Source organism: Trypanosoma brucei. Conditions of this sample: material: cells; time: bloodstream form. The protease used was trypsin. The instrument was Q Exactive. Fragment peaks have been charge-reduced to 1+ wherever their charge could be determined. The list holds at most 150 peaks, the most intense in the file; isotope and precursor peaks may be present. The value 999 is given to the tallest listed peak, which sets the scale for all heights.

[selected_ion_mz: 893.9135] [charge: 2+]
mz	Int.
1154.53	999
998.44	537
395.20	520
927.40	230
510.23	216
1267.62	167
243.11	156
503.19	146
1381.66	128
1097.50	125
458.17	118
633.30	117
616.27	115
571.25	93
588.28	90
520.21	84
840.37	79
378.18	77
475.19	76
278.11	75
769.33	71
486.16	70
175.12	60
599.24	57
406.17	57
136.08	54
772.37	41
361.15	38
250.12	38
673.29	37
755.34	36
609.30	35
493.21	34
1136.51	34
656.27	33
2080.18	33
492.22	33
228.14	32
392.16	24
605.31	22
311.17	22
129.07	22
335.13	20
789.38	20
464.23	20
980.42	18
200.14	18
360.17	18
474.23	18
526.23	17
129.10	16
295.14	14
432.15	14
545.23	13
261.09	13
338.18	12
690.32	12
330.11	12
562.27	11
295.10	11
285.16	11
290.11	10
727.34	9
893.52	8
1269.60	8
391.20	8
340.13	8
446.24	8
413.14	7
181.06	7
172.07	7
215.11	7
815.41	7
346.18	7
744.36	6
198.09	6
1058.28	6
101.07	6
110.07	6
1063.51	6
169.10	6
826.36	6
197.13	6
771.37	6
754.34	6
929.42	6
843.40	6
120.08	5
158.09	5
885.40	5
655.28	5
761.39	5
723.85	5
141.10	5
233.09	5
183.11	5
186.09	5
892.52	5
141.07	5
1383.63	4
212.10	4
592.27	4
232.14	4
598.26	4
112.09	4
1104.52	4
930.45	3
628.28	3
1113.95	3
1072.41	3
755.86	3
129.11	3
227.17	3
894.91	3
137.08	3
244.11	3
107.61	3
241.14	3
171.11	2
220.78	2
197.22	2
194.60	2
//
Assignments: y11 (1154.53), y9 (998.44), y3 (395.20), y8 (927.40), y4 (510.23), y12 (1267.62), b3 (243.11), b5-NH3 (503.19), y13 (1381.66), y10 (1097.50), b6 (633.30), b6-NH3 (616.27), b5 (520.21), y7 (840.37), y3-NH3 (378.18), internal NY (278.11), y6 (769.33), y1 (175.12), b4 (406.17), imm Y (136.08), b8-NH3 (772.37), internal NY-CO (250.12), b7-NH3 (673.29), y5 (609.30), y4-NH3 (493.21), y11-H2O (1136.51), y4-H2O (492.22), internal NI (228.14), internal NYN (392.16), a6 (605.31), b2 (129.07), internal GNY (335.13), b8 (789.38), internal NI-CO (200.14), internal C[Carbamidomethyl]VN[Deamidated]G (432.15), y2 (338.18), b7 (690.32), internal NIG (285.16), internal YNI (391.20), internal GN (172.07), a3 (215.11), a2 (101.07), b9-NH3 (843.40), y1-NH3 (158.09), parent-NH3++ (885.40), a8 (761.39), y5-NH3 (592.27), imm R-NH3 (112.09), imm R (129.11), imm Y isotope (137.08), b3 isotope (244.11), internal IG (171.11)
Sequences that fit:
  AGNYNIGVASAC[Carbamidomethyl]VN[Deamidated]GYR: 0.99
Precursor error: +1.1 ppm
Cleavages seen: 15 of 16
Order taken from the database: A1-G2